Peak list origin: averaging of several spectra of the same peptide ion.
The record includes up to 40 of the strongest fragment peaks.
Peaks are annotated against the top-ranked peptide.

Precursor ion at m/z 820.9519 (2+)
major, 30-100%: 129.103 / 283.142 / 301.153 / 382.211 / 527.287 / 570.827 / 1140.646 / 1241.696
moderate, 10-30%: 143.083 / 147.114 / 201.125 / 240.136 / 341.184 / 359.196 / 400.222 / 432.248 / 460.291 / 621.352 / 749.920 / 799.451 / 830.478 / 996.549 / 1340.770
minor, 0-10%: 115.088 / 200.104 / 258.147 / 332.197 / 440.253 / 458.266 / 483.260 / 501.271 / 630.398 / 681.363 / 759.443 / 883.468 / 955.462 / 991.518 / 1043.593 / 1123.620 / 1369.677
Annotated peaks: a1 = 115.088, y1-H2O = 129.103, b1 = 143.083, y1 = 147.114, b2 = 200.104, y2-NH3 = 201.125, int GTV-H2O = 240.136, int GTV = 258.147, b3-H2O = 283.142, b3 = 301.153, y3 = 332.197, int GTVT = 359.196, b4-H2O = 382.211, b4 = 400.222, y4 = 460.291, b5-H2O = 483.260, b5 = 501.271, y11^2+ = 570.827, y12^2+ = 621.352, y6 = 630.398, y15^2+ = 749.920, y7 = 759.443, y8 = 830.478, y10 = 1043.593, y11-NH3 = 1123.620, y11 = 1140.646, y12 = 1241.696, y13 = 1340.770
Proposed peptide: (carb)-VGTVTPNVAEAVKNAK, 99%
Modified residues: carbamylation on the N-terminus
Molecular formula: C70H121N21O24
Matched intensity: 79%
Backbone bonds with an ion: 12 of 15
Source protein: Large ribosomal subunit protein uL1 (rplA, P0A7L0)
Protein positions: 142-157
Taxon: Escherichia coli
Order not shown by the fragments: N7-V8, A11-V12, N14-A15

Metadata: The specimen is from Escherichia coli. The data were collected using HCD fragmentation.